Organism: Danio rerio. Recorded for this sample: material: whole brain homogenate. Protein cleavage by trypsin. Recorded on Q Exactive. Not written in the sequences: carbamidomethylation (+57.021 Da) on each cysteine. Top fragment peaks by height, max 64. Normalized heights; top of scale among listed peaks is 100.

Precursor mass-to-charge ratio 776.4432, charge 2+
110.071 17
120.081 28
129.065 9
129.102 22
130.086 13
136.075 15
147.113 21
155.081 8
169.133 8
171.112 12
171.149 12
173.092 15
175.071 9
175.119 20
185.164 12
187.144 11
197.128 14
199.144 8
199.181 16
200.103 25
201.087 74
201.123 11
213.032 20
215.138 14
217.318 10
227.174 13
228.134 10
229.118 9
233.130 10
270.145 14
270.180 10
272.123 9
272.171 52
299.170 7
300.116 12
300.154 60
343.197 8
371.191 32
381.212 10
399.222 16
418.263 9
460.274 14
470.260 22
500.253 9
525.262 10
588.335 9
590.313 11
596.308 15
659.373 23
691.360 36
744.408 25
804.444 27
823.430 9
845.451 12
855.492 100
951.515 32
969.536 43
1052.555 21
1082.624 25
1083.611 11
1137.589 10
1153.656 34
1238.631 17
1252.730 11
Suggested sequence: AEVVALNPVAQEALK (confident)
Molecular formula: C69H118N18O22
Calculated mass: 1550.8668 Da
Mass error: +3.2 ppm
Intensity explained: 55%
Bonds covered: 10 of 14
Protein: Titin isoform X1 (ttn.2, A0AC58GHF7)
Organism: Danio rerio
Precursor neutral mass: 1550.872 Da
Order not shown by the fragments: A1-E2, P8-V9, E12-L14
Interpreted peaks: 129.102 [y1-H2O] | 130.086 [y1-NH3] | 147.113 [y1] | 169.133 [internal PV-CO] | 171.112 [internal VA] | 171.149 [internal VV-CO] | 173.092 [a2] | 197.128 [internal PV] | 199.144 [internal VV] | 200.103 [internal AQ] | 201.087 [b2] | 201.123 [internal EV-CO] | 228.134 [internal LN] | 229.118 [internal EV] | 270.180 [internal VVA] | 299.170 [internal ALN] | 300.154 [b3] | 381.212 [b4-H2O] | 399.222 [b4] | 460.274 [y4] | 470.260 [b5] | 525.262 [internal PVAQE] | 588.335 [y5] | 659.373 [y6] | 855.492 [y8] | 951.515 [y9-H2O] | 969.536 [y9] | 1082.624 [y10] | 1153.656 [y11] | 1252.730 [y12]